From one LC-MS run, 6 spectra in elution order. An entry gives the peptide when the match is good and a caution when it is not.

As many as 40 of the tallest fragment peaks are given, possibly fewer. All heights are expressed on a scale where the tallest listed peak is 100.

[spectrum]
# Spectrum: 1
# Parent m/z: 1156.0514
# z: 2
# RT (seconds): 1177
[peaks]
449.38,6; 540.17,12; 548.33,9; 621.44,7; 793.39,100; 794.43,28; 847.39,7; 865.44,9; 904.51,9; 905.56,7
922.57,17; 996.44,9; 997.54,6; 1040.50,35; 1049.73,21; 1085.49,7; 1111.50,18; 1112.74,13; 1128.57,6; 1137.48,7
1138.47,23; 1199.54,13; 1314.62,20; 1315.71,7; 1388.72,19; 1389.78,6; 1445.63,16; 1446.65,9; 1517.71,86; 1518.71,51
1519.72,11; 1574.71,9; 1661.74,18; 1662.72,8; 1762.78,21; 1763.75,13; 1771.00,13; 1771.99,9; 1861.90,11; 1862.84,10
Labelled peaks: 449.38 b4+, 540.17 y4+, 548.33 b5+, 793.39 y7+, 794.43 y7+ M+1, 847.39 b8-H2O+, 865.44 b8+, 904.51 y8-H2O+, 922.57 y8+, 996.44 b9+, 997.54 b9+ M+1, 1040.50 y18-H2O++, 1049.73 y18++, 1085.49 y9+, 1111.50 b10+, 1199.54 y10+, 1314.62 y11+, 1315.71 y11+ M+1, 1388.72 b12+, 1389.78 b12+ M+1, 1445.63 y12+, 1446.65 y12+ M+1, 1517.71 b13+, 1518.71 b13+ M+1, 1574.71 y13+, 1661.74 y14+, 1662.72 y14+ M+1, 1762.78 y15+, 1763.75 y15+ M+1, 1771.00 b16+, 1771.99 b16+ M+1, 1861.90 y16+, 1862.84 y16+ M+1
Assignment: VIHVVTSEMDNYEPGVYTEK as its M+1 isotope
Probability correct: 90%
Also possible: nothing close
Modified residues: none
Protein match: Catenin alpha-1 (CTNNA1, P35221)
Residues: 552-571
Measured neutral mass: 2310.088 Da (M+1 peak)

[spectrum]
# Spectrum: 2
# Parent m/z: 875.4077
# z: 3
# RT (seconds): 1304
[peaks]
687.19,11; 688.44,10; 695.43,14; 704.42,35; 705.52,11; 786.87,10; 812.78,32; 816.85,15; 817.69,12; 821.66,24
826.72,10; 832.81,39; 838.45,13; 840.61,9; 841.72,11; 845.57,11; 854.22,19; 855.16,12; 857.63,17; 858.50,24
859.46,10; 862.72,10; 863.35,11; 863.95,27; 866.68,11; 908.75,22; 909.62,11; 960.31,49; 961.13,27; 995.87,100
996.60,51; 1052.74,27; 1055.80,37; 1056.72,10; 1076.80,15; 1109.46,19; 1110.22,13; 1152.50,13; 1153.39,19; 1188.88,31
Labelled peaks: 960.31 y16++, 995.87 y17++, 1052.74 y18++, 1109.46 y19++, 1188.88 y21++
Assignment: FTGTNIAPDEHVQPQ(deam)LMFDYDGK
Probability correct: 35%
Also possible: FTGTNIAPDEHVQ(deam)PQLMFDYDGK (confidence 30%); another sequence or form (confidence 35%)
Measured neutral mass: 2623.201 Da

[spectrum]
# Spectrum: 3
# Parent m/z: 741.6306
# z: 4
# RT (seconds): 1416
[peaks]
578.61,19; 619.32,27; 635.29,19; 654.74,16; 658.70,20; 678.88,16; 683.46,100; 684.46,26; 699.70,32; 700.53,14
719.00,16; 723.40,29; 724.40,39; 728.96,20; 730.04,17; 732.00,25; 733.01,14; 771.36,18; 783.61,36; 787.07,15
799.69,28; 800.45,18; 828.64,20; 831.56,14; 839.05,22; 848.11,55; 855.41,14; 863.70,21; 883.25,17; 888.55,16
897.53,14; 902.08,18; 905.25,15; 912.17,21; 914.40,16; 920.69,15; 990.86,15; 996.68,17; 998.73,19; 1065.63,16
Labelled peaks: 635.29 b12++, 683.46 y13++, 699.70 b13++, 783.61 y15++, 828.64 b16++, 848.11 y16++, 855.41 y7+, 914.40 b18++, 998.73 b20++, 1065.63 y9+
Assignment: ELAQDKEAAEAIEAEGATAPLTELLHSR
Probability correct: 90%
Also possible: nothing close
Modified residues: none
Protein match: Catenin beta-1 (CTNNB1, P35222)
Residues: 620-647
Measured neutral mass: 2962.493 Da

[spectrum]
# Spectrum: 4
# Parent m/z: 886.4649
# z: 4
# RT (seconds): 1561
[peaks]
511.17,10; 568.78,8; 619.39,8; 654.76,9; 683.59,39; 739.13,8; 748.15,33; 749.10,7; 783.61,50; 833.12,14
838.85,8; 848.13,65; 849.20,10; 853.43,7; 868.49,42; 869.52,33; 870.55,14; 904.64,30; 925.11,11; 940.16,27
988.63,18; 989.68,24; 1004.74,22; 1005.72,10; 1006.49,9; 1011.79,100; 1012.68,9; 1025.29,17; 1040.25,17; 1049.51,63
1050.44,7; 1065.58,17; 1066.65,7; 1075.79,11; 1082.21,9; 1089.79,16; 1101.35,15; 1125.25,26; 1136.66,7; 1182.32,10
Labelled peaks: 748.15 b7+ or b14++, 783.61 b15++, 868.49 y15++, 904.64 b17++, 988.63 y8-H2O+, 989.68 y17++, 1004.74 b19++, 1025.29 y18++
Assignment: LVDISYGGENGFNQAIELSTEVLSN(deam)VKFIQEK
Probability correct: 35%
Also possible: LVDISYGGENGFNQAIELSTEVLSNVKFIQEK as its M+1 isotope (confidence 10%); LVDISYGGENGFNQAIELSTEVLSNVKFIQ(deam)EK (confidence 10%); LVDISYGGEN(deam)GFNQAIELSTEVLSNVKFIQEK (confidence 5%); another sequence or form (confidence 40%)
Measured neutral mass: 3541.830 Da

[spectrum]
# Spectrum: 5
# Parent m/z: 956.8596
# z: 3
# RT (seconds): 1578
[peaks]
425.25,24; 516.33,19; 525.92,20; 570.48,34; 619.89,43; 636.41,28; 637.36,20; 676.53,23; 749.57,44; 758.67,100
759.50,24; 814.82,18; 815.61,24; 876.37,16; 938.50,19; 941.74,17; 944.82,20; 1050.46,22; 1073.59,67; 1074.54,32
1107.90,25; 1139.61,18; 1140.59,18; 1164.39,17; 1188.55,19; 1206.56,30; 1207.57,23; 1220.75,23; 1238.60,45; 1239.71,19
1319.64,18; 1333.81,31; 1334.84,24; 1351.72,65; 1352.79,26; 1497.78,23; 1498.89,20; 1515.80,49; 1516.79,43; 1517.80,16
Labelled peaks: no ion series assigned
Assignment: none found
Measured neutral mass: 2867.557 Da

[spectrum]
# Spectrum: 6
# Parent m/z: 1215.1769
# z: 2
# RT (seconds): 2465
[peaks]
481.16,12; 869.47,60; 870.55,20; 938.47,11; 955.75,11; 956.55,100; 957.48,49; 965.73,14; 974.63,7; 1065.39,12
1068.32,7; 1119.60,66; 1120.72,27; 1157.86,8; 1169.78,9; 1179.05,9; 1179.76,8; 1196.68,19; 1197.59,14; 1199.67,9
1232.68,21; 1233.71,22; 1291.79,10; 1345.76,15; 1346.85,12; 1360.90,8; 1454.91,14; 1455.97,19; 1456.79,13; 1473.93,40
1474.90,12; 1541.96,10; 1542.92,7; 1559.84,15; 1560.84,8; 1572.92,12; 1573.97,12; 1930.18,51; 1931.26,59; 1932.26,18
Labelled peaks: 481.16 b5-H2O+, 869.47 y7+, 870.55 y7+ M+1, 938.47 y8-H2O+ or b9-NH3+, 955.75 b9+, 956.55 y8+, 957.48 y8+ M+1, 965.73 y16++, 1119.60 y9+, 1120.72 y9+ M+1, 1179.76 b11-NH3+, 1196.68 b11+, 1197.59 b11+ M+1, 1232.68 y10+, 1291.79 b12-H2O+, 1345.76 y11+, 1346.85 y11+ M+1, 1454.91 b13-H2O+, 1473.93 y12+, 1474.90 y12+ M+1, 1541.96 b14-H2O+, 1559.84 b14+, 1560.84 b14+ M+1, 1572.92 y13+, 1573.97 y13+ M+1, 1930.18 y16+, 1931.26 y16+ M+1
Assignment: GLNTIPLFVQLLYSPIENIQR as its M+1 isotope
Probability correct: 90%
Also possible: nothing close
Modified residues: none
Protein match: Catenin beta-1 (CTNNB1, P35222)
Residues: 592-612
Measured neutral mass: 2428.339 Da (M+1 peak)

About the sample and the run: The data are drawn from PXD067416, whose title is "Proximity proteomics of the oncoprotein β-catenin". Organism(s): Homo sapiens. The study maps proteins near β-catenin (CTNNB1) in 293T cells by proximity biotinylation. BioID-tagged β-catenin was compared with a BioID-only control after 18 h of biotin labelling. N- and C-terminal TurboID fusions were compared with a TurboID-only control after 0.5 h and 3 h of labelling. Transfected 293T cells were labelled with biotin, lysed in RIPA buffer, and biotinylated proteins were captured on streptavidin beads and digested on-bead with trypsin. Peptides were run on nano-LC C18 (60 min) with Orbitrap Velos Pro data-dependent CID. Sample details: strain: HEK293T; material: cells, streptavidin pull-down of biotinylated proteins; genotype: BioID-CTNNB1 fusion, transient; treatment: biotin; dose: 50 µM biotin; time: 18 h biotin labelling; medium: DMEM with 10% fetal bovine serum. Proteins were cut into peptides with trypsin. The fragmentation method was CID, and the measurements were made on LTQ Orbitrap Velos. Fragment tolerance: 0.5 m/z.